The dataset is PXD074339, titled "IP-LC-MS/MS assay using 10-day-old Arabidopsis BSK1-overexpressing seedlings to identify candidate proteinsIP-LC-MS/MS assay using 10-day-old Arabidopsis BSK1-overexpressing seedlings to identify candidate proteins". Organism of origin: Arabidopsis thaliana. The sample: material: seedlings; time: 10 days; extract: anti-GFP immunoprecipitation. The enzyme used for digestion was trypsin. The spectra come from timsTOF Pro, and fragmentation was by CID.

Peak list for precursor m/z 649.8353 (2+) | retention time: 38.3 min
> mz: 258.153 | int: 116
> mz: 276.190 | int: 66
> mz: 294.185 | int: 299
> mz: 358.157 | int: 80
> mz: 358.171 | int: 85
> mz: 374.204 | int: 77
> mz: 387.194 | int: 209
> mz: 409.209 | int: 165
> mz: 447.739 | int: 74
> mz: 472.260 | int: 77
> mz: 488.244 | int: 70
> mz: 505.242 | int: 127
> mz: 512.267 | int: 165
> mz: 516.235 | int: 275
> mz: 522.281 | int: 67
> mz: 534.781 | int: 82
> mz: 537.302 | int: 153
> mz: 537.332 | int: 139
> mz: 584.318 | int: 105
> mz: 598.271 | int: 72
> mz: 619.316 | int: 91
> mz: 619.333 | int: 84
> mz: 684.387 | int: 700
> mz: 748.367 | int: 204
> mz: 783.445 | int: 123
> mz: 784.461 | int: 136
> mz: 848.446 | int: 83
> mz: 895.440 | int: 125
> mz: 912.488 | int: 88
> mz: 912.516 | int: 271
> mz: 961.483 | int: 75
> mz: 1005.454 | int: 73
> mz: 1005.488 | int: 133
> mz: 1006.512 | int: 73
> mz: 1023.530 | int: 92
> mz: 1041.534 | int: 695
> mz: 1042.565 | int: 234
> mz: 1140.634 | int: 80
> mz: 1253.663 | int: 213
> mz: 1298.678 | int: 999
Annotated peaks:
| m/z | ion |
|---|---|
| 294.19 | y2 +FK |
| 409.21 | y3 +D |
| 537.30 | y4 +K |
| 684.39 | y5 +F |
| 783.45 | y6 +V |
| 912.49 | y7 +E |
| 1041.53 | y8 +E |
| 387.19 | b3 +[Carbamidomethyl]-TVE |
| 516.24 | b4 +E |
| 1005.49 | b8 |
| 895.44 | y7-NH3 |
| 447.74 | y7-H2O^2+ |
| 1023.53 | y8-H2O |
| 512.27 | y8-H2O^2+ |
| 1298.68 | precursor |
Peptide call: [Carbamidomethyl]-TVEEVFKDFK (0.70); or other (0.30)